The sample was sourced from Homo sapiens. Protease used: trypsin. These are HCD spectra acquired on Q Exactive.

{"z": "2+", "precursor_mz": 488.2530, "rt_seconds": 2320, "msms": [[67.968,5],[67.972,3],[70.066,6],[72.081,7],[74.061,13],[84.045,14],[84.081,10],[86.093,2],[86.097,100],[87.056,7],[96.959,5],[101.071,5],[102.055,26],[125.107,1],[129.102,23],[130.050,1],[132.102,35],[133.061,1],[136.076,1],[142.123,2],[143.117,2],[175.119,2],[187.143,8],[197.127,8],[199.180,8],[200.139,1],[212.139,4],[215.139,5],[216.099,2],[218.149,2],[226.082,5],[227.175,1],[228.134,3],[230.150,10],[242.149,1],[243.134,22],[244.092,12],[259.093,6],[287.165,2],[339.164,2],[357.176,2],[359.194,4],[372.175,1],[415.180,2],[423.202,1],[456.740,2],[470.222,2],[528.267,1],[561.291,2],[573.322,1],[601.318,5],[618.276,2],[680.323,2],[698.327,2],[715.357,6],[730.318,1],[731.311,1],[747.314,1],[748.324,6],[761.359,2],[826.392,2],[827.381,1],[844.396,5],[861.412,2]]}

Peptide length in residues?
The peptide is 8 residues long.

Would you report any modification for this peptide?
Modifications to report: none.

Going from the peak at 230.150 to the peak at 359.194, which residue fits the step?
The observed gap, 129.044, agrees with the residue mass of glutamate (E), 129.043.

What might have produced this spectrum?
TKEEINEL (confidence 0.95)

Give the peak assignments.
74.061 = a1, 84.045 = E-H2O immonium, 84.081 = K-NH3 immonium, 86.097 = L/I immonium, 87.056 = N immonium, 102.055 = E immonium, 132.102 = y1, 200.139 = IN-CO internal, 212.139 = b2-H2O, 216.099 = NE-CO internal, 226.082 = NE-H2O internal, 228.134 = IN internal, 230.150 = b2, 243.134 = y2-H2O, 244.092 = NE internal, 259.093 = EE internal, 357.176 = y3-H2O, 359.194 = b3, 372.175 = EEI internal, 470.222 = b4-H2O, 573.322 = a5, 601.318 = b5, 698.327 = b6-NH3, 715.357 = b6, 826.392 = b7-H2O, 827.381 = b7-NH3, 844.396 = b7

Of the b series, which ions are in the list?
b2, b3, b5, b6 and b7.

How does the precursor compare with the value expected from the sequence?
The calculated m/z equals 488.2533; accordingly, the error equals -0.6 ppm.